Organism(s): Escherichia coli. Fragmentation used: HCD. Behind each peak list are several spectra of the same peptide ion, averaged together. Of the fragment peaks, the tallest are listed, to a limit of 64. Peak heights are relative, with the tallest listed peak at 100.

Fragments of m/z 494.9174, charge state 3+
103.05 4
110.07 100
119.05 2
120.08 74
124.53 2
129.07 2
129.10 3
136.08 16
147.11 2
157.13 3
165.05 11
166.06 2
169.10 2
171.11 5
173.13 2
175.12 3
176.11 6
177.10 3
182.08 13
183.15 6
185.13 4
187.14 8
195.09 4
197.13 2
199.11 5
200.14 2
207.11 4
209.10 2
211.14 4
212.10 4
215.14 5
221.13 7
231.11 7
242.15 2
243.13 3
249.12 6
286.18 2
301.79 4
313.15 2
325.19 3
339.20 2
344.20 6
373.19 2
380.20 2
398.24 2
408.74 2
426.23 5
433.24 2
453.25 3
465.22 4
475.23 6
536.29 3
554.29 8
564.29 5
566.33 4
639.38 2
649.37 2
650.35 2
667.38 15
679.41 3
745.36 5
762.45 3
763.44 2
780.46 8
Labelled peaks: 182.08 = y1 +Y; 475.23 = y4 +HGV; 745.36 = y7 +GNV; 373.19 = y7^2; 249.12 = b2 +FT; 433.24 = b4 +IA; 231.11 = b2-H2O; 344.20 = b3-H2O; 564.29 = b11-H2O^2; 221.13 = a2; 157.13 = IA-CO internal; 185.13 = IA internal; 187.14 = TI-CO internal; 195.09 = HG internal; 197.13 = TI-H2O internal; 215.14 = TI internal; 286.18 = TIA internal; 110.07 = Imm-H; 120.08 = Imm-F; 136.08 = Imm-Y
Match: FTIAASFGNVHGVY (0.90)
PTMs: none
Elemental formula: C70H99N17O19
Taxon: Escherichia coli